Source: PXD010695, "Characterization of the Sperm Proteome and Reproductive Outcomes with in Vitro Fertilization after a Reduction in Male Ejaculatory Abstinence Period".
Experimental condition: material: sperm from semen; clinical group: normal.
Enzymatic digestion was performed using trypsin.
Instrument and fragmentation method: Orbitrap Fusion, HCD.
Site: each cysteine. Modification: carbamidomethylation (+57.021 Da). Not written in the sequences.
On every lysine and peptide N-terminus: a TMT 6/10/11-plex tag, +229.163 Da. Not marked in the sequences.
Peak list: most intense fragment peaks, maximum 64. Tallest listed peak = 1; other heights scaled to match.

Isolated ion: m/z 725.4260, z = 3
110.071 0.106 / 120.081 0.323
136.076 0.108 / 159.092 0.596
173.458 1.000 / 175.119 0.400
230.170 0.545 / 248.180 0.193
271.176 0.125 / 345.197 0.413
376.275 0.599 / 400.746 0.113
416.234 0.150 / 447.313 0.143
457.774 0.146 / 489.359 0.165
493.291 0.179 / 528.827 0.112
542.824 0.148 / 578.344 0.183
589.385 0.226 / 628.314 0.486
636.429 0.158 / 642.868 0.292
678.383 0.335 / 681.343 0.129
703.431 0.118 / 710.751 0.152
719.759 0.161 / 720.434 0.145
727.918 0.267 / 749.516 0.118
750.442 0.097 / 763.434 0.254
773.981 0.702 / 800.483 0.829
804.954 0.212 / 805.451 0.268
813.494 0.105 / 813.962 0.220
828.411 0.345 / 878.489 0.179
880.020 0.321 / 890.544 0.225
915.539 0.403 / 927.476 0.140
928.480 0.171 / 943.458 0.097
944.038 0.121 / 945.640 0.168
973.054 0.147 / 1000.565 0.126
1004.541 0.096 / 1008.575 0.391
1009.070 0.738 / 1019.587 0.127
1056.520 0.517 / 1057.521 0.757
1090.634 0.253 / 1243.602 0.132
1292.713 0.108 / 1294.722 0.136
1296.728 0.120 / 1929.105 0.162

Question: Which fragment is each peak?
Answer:
m/z 175.119: y1
m/z 720.434: y6
m/z 890.544: y8
m/z 1019.587: y9
m/z 1090.634: y10
m/z 773.981: y12(2+)
m/z 880.020: y14(2+)
m/z 915.539: y15(2+)
m/z 345.197: b1
m/z 416.234: b2
m/z 628.314: b4
m/z 493.291: b5(2+)
m/z 542.824: b6(2+)
m/z 578.344: b7(2+)
m/z 642.868: b8(2+)
m/z 678.383: b9(2+)
m/z 727.918: b10(2+)
m/z 763.434: b11(2+)
m/z 813.962: b12(2+)
m/z 944.038: b14(2+)
m/z 271.176: y2-17
m/z 804.954: b12-18(2+)
m/z 805.451: b12-17(2+)
m/z 878.489: b13-18(2+)
m/z 120.081: imm F
m/z 230.170: whole tag

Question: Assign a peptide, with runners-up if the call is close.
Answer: DAPDKVAEAVATFLIR
Confidence in the match: 0.99

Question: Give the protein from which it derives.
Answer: Protein phosphatase methylesterase 1 (PPME1, Q9Y570), residues 354 to 369.

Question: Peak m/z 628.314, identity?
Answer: The ion b4 accounts for m/z 628.314: the first 4 residues (DAPD), charge 1+.

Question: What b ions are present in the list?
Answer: b1, b2, b4, b5, b6, b7, b8, b9, b10, b11, b12 and b14.

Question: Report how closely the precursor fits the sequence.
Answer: We calculate m/z 725.4244, so the error is +2.3 ppm.